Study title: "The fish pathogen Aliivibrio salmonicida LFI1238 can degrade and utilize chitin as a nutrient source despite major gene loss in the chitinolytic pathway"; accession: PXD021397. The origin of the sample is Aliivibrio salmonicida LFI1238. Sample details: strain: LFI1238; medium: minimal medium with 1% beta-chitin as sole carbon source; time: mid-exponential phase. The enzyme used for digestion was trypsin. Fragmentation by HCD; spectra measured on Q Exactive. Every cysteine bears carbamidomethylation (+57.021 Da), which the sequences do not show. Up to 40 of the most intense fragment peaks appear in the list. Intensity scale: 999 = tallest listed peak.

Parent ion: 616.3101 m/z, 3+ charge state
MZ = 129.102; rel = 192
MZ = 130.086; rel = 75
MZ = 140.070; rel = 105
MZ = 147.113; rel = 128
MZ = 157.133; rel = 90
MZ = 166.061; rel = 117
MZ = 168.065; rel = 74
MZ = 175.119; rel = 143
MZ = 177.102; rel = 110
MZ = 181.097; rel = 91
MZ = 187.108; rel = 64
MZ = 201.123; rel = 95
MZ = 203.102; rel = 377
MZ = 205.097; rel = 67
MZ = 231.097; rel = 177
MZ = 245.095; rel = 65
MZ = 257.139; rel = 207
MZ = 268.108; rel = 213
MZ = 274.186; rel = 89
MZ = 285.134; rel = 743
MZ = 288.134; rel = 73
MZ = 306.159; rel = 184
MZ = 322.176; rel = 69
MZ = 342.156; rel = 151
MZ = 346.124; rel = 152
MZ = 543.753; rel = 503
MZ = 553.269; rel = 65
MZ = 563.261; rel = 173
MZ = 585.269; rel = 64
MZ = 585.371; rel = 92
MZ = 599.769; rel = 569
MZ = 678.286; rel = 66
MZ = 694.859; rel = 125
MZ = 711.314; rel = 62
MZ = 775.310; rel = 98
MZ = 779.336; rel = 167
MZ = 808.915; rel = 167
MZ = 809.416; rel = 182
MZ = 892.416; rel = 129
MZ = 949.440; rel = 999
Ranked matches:
#1 TEDIDTVSRGEQQIQK - 90%
Elemental formula: C75H127N23O31
Calculated monoisotopic mass: 1845.9068 Da
Share of listed intensity explained: 22%
Backbone bonds with an ion: 4 of 15
From protein: Periplasmic protein involved in polysaccharide export (VSAL_I0277, B6EPI2)
Measured neutral mass: 1845.908 Da
Order not fixed by the main ion series: T1-E2, D5-Q15
Marked peaks: y(1) (147.113), y(12)^2+ (694.859), y(14)^2+ (808.915), b(2) (231.097), b(3) (346.124), y(1)-18 (129.102), y(1)-17 (130.086), a(2) (203.102), y(14)^2+ isotope (809.416)